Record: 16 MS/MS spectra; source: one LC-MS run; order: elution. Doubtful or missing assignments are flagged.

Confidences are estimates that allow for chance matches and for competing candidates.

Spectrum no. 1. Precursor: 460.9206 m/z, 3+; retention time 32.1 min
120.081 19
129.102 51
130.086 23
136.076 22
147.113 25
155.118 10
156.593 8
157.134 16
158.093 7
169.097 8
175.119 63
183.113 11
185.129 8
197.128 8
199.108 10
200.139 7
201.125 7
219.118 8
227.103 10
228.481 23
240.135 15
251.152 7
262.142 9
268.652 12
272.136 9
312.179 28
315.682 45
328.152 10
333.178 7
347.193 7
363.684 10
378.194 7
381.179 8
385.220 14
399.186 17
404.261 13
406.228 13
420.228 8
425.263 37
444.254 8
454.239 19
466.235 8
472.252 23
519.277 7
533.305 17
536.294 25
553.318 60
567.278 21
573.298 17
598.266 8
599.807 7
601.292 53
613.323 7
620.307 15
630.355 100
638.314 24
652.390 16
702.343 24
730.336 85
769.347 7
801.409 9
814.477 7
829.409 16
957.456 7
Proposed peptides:
* PETAPAAIPETKR (very strong, 99%)
Error: -0.7 ppm
Explained intensity: 31%
Labelled peaks:
158.093  y_1-NH3
175.119  y_1
199.108  a_2
227.103  b_2
240.135  internal-APA
315.682  y_5++
328.152  b_3
381.179  b_4-H2O
399.186  b_4
404.261  y_3
533.305  y_4
567.278  b_6
620.307  b_7-H2O
630.355  y_5
638.314  b_7
814.477  y_7

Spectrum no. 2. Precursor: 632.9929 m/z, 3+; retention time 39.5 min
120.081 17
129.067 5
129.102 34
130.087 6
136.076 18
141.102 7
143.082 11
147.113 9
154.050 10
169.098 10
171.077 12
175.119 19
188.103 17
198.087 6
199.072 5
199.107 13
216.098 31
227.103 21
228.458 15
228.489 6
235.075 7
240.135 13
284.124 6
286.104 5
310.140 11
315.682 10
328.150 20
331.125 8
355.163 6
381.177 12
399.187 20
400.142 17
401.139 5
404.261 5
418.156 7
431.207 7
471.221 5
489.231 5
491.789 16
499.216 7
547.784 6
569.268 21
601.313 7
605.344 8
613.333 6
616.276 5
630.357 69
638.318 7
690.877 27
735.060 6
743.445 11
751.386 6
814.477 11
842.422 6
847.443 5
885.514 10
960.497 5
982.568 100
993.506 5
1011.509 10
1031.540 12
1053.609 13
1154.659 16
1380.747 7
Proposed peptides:
* NTN[Deamidated]SVPETAPAAIPETKR (strong, 95%)
Error: -1.1 ppm
Explained intensity: 64%
Labelled peaks:
141.102  internal-AP-CO
143.082  internal-AA
169.098  internal-AP
175.119  y_1
188.103  a_2
198.087  b_2-H2O
199.072  b_2-NH3
199.107  internal-PE-CO
216.098  b_2
227.103  internal-PE
240.135  internal-APA
310.140  internal-PET-H2O
315.682  y_5++
328.150  internal-PET
331.125  b_3
399.187  internal-N[Deamidated]SVP
400.142  b_4-H2O
404.261  y_3
418.156  b_4
491.789  y_9++
499.216  b_5-H2O
613.333  y_5-NH3
630.357  y_5
690.877  y_13++
743.445  y_6
814.477  y_7
885.514  y_8
982.568  y_9
1053.609  y_10
1154.659  y_11
1380.747  y_13

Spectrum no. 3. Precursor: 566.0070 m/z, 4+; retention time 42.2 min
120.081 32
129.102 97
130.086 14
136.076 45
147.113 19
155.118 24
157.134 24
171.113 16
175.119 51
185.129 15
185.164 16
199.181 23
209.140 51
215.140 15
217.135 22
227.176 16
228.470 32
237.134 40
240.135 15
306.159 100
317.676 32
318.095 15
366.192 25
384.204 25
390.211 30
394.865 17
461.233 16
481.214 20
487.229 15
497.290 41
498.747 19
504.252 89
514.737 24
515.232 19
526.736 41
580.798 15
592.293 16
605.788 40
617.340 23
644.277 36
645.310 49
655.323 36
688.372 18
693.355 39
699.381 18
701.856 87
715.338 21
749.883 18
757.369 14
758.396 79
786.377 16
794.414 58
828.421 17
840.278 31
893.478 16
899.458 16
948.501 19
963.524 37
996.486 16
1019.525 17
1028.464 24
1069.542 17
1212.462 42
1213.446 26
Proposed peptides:
* HVFIHTGEKPFQCSQCD[Dehydrated]M[Oxidation]R (very weak, 20%)
* HVFIHTGEKPFQCS[Dehydrated]QCDM[Oxidation]R (very weak, 20%)
The peaks do not settle the modification site.
Labelled peaks under the best match:
120.081  imm. F
175.119  y_1
209.140  a_2
237.134  b_2
317.676  b_5++
366.192  b_3-H2O
384.204  b_3
461.233  b_8++
497.290  b_4
840.278  y_7
1212.462  y_10

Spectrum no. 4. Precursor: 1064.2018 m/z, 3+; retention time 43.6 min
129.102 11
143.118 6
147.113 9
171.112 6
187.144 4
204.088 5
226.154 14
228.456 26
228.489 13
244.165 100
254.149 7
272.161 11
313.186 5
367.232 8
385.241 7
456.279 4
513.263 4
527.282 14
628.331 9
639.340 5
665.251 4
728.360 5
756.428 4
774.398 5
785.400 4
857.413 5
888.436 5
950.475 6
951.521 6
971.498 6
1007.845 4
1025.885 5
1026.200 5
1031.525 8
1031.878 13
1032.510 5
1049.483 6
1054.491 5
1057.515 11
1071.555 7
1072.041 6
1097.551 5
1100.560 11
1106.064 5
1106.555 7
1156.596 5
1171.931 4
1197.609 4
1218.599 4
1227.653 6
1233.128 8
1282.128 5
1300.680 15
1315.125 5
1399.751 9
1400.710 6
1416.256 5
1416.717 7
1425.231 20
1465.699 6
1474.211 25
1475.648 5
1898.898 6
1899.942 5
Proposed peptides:
* AVTIANS[Phospho]PSKPSEKDSVVSLESQKTPADPK (strong, 95%)
Error: +0.9 ppm
Explained intensity: 64%
Labelled peaks:
129.102  y_1-H2O
143.118  a_2
147.113  y_1
171.112  b_2
226.154  y_2-H2O
244.165  y_2
254.149  b_3-H2O
272.161  b_3
313.186  internal-PSK
367.232  b_4-H2O
385.241  b_4
456.279  b_5
527.282  y_5
628.331  y_6
639.340  b_7-H3PO4
756.428  y_7
951.521  b_10-H3PO4
971.498  y_9
1031.525  prec-H3PO4+++
1049.483  b_10
1071.555  y_20++
1100.560  y_10
1227.653  y_23++
1233.128  b_24-H3PO4++
1282.128  b_24++
1300.680  y_12
1399.751  y_13
1416.717  b_27++
1425.231  b_28-H3PO4++
1465.699  b_28-NH3++
1474.211  b_28++

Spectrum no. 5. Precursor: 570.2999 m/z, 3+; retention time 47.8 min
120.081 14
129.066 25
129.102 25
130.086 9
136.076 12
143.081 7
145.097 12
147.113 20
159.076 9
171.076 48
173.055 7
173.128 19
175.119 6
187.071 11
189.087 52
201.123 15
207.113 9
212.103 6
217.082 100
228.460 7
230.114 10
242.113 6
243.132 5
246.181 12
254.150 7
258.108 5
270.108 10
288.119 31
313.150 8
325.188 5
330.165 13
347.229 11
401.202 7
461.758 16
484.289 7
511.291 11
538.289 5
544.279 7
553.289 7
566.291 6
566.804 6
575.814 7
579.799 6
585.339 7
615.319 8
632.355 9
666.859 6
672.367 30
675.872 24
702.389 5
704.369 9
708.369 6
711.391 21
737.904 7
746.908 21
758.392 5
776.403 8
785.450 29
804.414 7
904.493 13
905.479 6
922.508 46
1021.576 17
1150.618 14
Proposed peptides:
* TDAASLEVHLSTHTVK (very strong, 99%)
Error: -0.8 ppm
Explained intensity: 74%
Labelled peaks:
129.102  y_1-H2O
130.086  y_1-NH3
143.081  internal-AA
147.113  y_1
159.076  internal-AS
173.128  internal-SL-CO
187.071  internal-DA
189.087  a_2
201.123  internal-SL
212.103  internal-AAS-H2O
217.082  b_2
230.114  internal-AAS
243.132  internal-LE
246.181  y_2
258.108  internal-DAA
270.108  b_3-H2O
288.119  b_3
330.165  internal-SLE
347.229  y_3
401.202  internal-ASLE
461.758  y_8++
484.289  y_4
511.291  y_9++
566.804  y_10-H2O++
575.814  y_10++
585.339  y_5
632.355  y_11++
672.367  y_6
675.872  y_12++
702.389  y_13-H2O++
711.391  y_13++
737.904  y_14-H2O++
746.908  y_14++
785.450  y_7
804.414  y_15++
904.493  y_8-H2O
905.479  y_8-NH3
922.508  y_8
1021.576  y_9
1150.618  y_10

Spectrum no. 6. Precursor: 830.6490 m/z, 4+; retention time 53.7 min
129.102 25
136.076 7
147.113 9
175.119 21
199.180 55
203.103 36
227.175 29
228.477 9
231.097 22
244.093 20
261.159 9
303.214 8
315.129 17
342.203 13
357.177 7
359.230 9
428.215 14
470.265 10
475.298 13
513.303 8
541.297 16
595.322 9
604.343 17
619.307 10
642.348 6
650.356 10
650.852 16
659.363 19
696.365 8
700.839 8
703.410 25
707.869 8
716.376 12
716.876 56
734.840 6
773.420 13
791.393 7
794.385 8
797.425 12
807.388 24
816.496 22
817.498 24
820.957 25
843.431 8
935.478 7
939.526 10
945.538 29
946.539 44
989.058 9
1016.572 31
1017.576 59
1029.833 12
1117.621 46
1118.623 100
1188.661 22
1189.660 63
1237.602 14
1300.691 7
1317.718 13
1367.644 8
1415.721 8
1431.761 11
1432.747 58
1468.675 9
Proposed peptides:
* TEGDLQGDHQKEVALDITSSEEKPDVSFDK via the M+2 peak (weak, 60%)
Labelled peaks:
129.102  y_1-H2O
147.113  y_1
203.103  a_2
231.097  b_2
734.840  y_13++
791.393  y_14++
807.388  y_7
935.478  y_8
1029.833  y_28+++
1367.644  y_12
1468.675  y_13

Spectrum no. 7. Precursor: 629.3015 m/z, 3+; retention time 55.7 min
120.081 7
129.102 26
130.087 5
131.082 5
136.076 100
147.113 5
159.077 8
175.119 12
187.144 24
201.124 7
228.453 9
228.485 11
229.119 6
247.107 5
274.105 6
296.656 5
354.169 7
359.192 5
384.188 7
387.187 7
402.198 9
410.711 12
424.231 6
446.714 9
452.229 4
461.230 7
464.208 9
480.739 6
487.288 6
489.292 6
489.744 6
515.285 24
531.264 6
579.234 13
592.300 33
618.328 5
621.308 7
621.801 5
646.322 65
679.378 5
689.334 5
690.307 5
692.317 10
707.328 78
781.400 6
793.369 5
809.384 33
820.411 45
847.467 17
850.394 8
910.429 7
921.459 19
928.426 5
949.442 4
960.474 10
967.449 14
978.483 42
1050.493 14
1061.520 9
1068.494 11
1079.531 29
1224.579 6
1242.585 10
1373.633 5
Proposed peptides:
* KGTDIM[Oxidation]YT[Dehydrated]GTLDCWRK (moderate, 65%)
* KGT[Dehydrated]DIM[Oxidation]YTGTLDCWRK (very weak, 15%)
The peaks do not settle the modification site.
Labelled peaks under the best match:
129.102  y_1-H2O
130.087  y_1-NH3
131.082  internal-GT-CO
136.076  imm. Y
147.113  y_1
159.077  internal-GT
201.124  internal-DI-CO
229.119  internal-DI
247.107  internal-YT[Dehydrated]
274.105  internal-GTD
296.656  y_4++
354.169  y_5++
384.188  b_4-H2O
387.187  internal-GTDI
402.198  b_4
410.711  y_6++
452.229  y_7-H2O++
461.230  y_7++
480.739  y_8-H2O++
487.288  a_5
489.292  y_3
489.744  y_8++
515.285  b_5
531.264  y_9++
592.300  y_4
690.307  y_5-NH3
707.328  y_5
820.411  y_6
921.459  y_7
960.474  y_8-H2O
978.483  y_8
1061.520  y_9
1224.579  y_10

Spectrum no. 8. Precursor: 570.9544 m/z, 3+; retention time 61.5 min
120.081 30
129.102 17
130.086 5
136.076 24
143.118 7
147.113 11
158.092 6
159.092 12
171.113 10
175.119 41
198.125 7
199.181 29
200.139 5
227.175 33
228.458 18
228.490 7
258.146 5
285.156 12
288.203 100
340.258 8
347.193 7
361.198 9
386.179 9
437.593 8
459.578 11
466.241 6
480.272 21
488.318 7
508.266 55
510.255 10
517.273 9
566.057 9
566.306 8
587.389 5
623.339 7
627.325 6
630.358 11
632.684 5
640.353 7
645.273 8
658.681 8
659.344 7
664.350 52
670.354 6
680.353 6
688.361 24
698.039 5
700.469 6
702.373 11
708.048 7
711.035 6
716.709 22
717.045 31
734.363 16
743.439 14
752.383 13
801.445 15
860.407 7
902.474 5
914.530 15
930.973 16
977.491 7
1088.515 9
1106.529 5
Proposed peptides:
* RFGFPEGS[Dehydrated]VELYAEK (strong, 85%)
Error: +0.0 ppm
Explained intensity: 28%
Labelled peaks:
120.081  imm. F
129.102  y_1-H2O
130.086  y_1-NH3
136.076  imm. Y
147.113  y_1
258.146  y_2-H2O
347.193  y_3
361.198  b_3
480.272  a_4
508.266  b_4
510.255  y_4
623.339  y_5
734.363  b_6
752.383  y_6
860.407  b_8
977.491  y_9
1088.515  b_10
1106.529  y_10

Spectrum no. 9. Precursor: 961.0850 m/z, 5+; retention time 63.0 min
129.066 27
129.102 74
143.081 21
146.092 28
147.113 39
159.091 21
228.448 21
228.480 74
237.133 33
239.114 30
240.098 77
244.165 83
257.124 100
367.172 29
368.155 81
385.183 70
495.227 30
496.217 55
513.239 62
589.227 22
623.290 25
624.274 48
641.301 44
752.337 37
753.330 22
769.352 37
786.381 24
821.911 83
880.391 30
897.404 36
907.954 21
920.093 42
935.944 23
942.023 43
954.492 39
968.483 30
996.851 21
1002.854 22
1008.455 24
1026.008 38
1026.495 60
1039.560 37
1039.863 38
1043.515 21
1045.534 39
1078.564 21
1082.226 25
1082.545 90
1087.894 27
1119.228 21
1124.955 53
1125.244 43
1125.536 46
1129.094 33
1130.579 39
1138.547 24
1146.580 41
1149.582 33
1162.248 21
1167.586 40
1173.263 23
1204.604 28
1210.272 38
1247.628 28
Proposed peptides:
* QQQQQQQQQQQQQQQQQQHVTSWPGKQVETLRLWEEAVK via the M+3 peak (strong, 85%)
Explained intensity: 46%
Labelled peaks:
129.102  y_1-H2O
147.113  y_1
159.091  imm. W
237.133  internal-HV
239.114  b_2-H2O
240.098  b_2-NH3
257.124  b_2
367.172  b_3-H2O
368.155  b_3-NH3
385.183  b_3
495.227  b_4-H2O
496.217  b_4-NH3
513.239  b_4
623.290  b_5-H2O
624.274  b_5-NH3
641.301  b_5
752.337  b_6-NH3
769.352  b_6
880.391  b_7-NH3
897.404  b_7
942.023  y_16++
1008.455  b_8-NH3
1078.564  y_18++
1087.894  y_27+++
1129.094  y_19++
1130.579  y_28+++
1173.263  y_29+++

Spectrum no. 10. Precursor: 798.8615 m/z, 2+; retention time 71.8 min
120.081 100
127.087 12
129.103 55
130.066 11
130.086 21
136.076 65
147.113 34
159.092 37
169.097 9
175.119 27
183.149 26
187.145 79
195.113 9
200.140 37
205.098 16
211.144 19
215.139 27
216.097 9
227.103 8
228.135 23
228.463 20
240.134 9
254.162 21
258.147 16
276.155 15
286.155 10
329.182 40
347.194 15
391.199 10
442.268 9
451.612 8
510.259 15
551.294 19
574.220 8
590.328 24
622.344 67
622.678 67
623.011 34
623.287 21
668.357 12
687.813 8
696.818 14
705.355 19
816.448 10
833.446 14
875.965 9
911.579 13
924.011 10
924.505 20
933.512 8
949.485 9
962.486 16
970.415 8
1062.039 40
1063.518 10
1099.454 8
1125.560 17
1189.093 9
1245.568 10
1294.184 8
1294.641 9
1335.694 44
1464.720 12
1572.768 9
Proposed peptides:
* FGFPEGSVELYAEK + an aluminium ion in place of three protons (+23.958 Da) (site open) (weak, 40%)
Labelled peaks:
120.081  imm. F
129.103  y_1-H2O
130.086  y_1-NH3
136.076  imm. Y
147.113  y_1
205.098  b_2
258.147  y_2-H2O
276.155  y_2
329.182  y_3-H2O
347.194  y_3
510.259  y_4
623.287  y_11++
687.813  y_12-H2O++
696.818  y_12++
833.446  y_7-H2O
1245.568  y_11

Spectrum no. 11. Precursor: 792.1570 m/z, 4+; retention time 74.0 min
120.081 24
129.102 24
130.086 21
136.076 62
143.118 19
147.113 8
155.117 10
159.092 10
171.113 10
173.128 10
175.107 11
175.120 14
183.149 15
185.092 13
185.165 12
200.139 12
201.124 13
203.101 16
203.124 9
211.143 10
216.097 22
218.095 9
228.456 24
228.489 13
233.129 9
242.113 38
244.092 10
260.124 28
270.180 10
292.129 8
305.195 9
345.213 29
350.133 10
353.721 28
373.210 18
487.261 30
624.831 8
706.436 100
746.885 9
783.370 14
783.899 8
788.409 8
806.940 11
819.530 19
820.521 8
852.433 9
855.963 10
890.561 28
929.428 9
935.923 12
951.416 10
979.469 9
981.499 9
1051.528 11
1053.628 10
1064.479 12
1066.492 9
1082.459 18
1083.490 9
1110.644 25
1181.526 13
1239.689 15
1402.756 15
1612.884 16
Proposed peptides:
* TTGIVMDSGDGVTHT[Dehydrated]VPIYEGYALPHAILR (very weak, 5%)
* TTGIVMDSGDGVT[Dehydrated]HTVPIYEGYALPHAILR (very weak, 5%)
* TTGIVMD[Dehydrated]SGDGVTHTVPIYEGYALPHAILR (very weak, 5%)
* TTGIVMDSGD[Dehydrated]GVTHTVPIYEGYALPHAILR (very weak, 5%)
The peaks do not settle the modification site.
Labelled peaks under the best match:
136.076  imm. Y
143.118  internal-GI-CO
171.113  internal-GI
173.128  internal-VT-CO
175.107  a_2
175.120  y_1
183.149  internal-PI-CO
185.092  b_2-H2O
201.124  internal-VT
203.101  b_2
211.143  internal-PI
242.113  b_3-H2O
260.124  b_3
270.180  internal-GIV
292.129  internal-GYA
305.195  y_5++
345.213  y_6-NH3++
350.133  internal-YEG
353.721  y_6++
373.210  b_4
706.436  y_6
806.940  y_14++
819.530  y_7
890.561  y_8
1053.628  y_9
1110.644  y_10
1239.689  y_11
1402.756  y_12
1612.884  y_14

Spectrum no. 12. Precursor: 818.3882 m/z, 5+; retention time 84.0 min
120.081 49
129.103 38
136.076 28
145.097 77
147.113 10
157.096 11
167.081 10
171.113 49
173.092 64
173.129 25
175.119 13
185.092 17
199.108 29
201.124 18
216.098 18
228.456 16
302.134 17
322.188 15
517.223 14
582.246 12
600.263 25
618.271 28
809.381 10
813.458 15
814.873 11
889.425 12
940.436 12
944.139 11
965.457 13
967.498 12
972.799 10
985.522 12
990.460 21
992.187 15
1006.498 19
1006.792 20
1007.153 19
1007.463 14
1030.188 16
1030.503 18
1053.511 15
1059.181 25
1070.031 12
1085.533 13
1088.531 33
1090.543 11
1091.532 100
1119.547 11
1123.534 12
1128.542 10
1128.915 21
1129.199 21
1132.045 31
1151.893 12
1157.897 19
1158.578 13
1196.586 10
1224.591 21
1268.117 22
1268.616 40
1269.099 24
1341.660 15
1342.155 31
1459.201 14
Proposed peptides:
* TAESQTPTPSATSFFSGKSPVTTLLE[Dehydrated]CM[Oxidation]HKLGNSCEFR (very weak, 15%)
* TAESQTPTPSATSFFSGKSPVT[Dehydrated]TLLECM[Oxidation]HKLGNSCEFR (very weak, 5%)
* TAESQTPTPSATSFFSGKSPVTT[Dehydrated]LLECM[Oxidation]HKLGNSCEFR (very weak, 5%)
The peaks do not settle the modification site.
Labelled peaks under the best match:
120.081  imm. F
145.097  a_2
157.096  internal-PS-CO
167.081  internal-PS-H2O
171.113  internal-LG
173.092  b_2
173.129  internal-VT-CO
175.119  y_1
185.092  internal-PS
199.108  internal-TP
201.124  internal-VT
216.098  internal-SQ
302.134  b_3
322.188  y_2
517.223  b_5
600.263  b_6-H2O
618.271  b_6
889.425  y_15++
972.799  y_26+++
990.460  y_17++
1006.498  y_27+++
1053.511  y_9
1059.181  y_29+++
1088.531  y_19++
1091.532  y_30+++
1123.534  y_20-NH3++
1132.045  y_20++
1224.591  y_22++
1268.117  y_23++
1268.616  y_23++ M+1
1341.660  y_24++
1342.155  y_24++ M+1

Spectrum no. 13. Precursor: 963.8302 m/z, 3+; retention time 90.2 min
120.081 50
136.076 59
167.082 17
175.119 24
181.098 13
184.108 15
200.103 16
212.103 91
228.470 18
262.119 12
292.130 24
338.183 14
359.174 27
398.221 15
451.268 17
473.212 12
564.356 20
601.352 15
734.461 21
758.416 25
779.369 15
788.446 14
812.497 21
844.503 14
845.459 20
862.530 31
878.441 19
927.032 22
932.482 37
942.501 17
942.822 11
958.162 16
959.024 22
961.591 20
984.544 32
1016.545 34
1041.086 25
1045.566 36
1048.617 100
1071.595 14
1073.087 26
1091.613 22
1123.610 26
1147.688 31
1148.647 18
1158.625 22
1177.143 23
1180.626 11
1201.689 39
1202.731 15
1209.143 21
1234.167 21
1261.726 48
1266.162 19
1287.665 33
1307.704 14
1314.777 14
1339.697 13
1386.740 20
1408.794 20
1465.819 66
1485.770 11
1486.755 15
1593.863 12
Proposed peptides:
* FLHYFEGIHLDIPKETVNTLAADFP via the M+2 peak (weak, 50%)
Labelled peaks:
120.081  imm. F
136.076  imm. Y
398.221  b_3
758.416  y_14++
932.482  y_17-NH3++
1287.665  y_12-H2O
1485.770  b_12

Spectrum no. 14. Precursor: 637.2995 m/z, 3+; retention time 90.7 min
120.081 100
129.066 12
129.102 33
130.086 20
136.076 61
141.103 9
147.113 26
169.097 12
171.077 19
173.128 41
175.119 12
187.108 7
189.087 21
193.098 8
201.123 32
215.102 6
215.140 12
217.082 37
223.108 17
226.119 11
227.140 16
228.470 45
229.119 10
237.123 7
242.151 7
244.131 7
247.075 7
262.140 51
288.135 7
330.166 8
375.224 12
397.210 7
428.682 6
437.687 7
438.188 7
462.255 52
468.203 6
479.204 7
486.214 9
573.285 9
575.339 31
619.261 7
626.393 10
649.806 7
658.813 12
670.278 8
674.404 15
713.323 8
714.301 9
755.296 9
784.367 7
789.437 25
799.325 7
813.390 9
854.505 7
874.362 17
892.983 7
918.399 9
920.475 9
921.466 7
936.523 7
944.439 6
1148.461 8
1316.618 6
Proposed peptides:
* TDITYPAGFMDVISIDK with an aluminium ion in place of three protons (+23.958 Da) (unlocalised) (strong, 90%)
Labelled peaks:
120.081  imm. F
129.066  internal-AG
129.102  y_1-H2O
130.086  y_1-NH3
136.076  imm. Y
141.103  internal-PA-CO
147.113  y_1
169.097  internal-PA
173.128  internal-IS-CO
189.087  a_2
201.123  internal-IS
215.140  internal-IT
217.082  b_2
226.119  internal-PAG
229.119  internal-DI
244.131  y_2-H2O
262.140  y_2
330.166  b_3
375.224  y_3
462.255  y_4
575.339  y_5
649.806  y_12-H2O++
658.813  y_12++
674.404  y_6
813.390  y_7
944.439  y_8
1316.618  y_12

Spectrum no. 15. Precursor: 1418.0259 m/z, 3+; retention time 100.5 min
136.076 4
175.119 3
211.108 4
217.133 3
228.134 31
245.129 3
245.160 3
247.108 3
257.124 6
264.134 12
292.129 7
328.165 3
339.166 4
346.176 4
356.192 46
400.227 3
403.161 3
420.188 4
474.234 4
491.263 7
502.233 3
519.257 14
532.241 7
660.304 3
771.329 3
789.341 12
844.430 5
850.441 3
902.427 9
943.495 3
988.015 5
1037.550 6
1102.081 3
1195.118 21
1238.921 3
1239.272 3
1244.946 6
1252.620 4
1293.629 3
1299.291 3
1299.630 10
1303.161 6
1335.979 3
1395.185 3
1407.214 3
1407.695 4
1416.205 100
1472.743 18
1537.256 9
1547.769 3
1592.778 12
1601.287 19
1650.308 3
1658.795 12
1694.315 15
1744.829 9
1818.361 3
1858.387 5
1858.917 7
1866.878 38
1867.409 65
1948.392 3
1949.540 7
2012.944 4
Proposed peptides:
* VQQYPFTADQEIPETDWEVYLRETANAIVSQQTPQR via the M+1 peak (very strong, 99%)
Explained intensity: 87%
Labelled peaks:
136.076  imm. Y
175.119  y_1
211.108  b_2-NH3
217.133  internal-PF-CO
228.134  b_2
245.129  internal-PF
257.124  internal-QQ
264.134  internal-QY-CO
292.129  internal-QY
328.165  internal-PFT-H2O
339.166  b_3-NH3
346.176  internal-PFT
356.192  b_3
400.227  y_3
403.161  internal-TDW
420.188  internal-QQY
491.263  a_4
502.233  b_4-NH3
519.257  b_4
532.241  internal-PFTAD
844.430  y_7
943.495  y_8
988.015  y_17++
1037.550  y_18++
1102.081  y_19++
1195.118  y_20++
1252.620  y_21++
1299.291  y_33+++
1299.630  y_33+++ M+1
1303.161  y_22++
1407.214  y_24-H2O++
1407.695  y_24-NH3++
1416.205  y_24++
1472.743  y_25++
1537.256  y_26++
1592.778  y_27-NH3++
1601.287  y_27++
1650.308  y_28-NH3++
1658.795  y_28++
1694.315  y_29++
1744.829  y_30++
1818.361  y_31++
1858.387  y_32-NH3++
1866.878  y_32++
1867.409  b_32-NH3++

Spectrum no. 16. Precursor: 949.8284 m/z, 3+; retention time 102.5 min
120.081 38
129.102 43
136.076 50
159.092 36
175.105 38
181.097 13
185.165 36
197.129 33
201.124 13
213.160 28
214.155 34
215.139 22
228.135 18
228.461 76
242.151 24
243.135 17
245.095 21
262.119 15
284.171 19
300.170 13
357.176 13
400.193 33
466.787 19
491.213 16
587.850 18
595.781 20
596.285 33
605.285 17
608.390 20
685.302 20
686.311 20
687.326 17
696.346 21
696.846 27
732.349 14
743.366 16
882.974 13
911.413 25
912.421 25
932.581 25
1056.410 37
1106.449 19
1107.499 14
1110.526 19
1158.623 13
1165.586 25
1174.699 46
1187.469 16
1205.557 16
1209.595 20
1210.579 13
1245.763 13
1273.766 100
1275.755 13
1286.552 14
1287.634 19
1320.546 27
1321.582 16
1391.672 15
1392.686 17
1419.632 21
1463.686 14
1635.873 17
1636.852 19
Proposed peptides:
* IRLGPAPLNLEVPTYEFTSDDMVIVG via the M+1 peak (weak, 60%)
Labelled peaks:
120.081  imm. F
136.076  imm. Y
175.105  y_2
357.176  internal-NLE
466.787  b_9++
491.213  internal-PTYE
587.850  b_11++
608.390  b_6
932.581  b_9
1174.699  b_11
1273.766  b_12

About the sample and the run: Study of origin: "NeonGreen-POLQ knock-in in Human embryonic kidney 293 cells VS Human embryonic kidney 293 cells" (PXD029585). In terms of species, the sample is from Homo sapiens. The sample: strain: HEK-293T; material: nuclear extract; extract: mNeonGreen-Trap immunoprecipitation. Peptides were produced with trypsin as the protease. The instrument in this experiment was Orbitrap Exploris 480; ions were fragmented by HCD.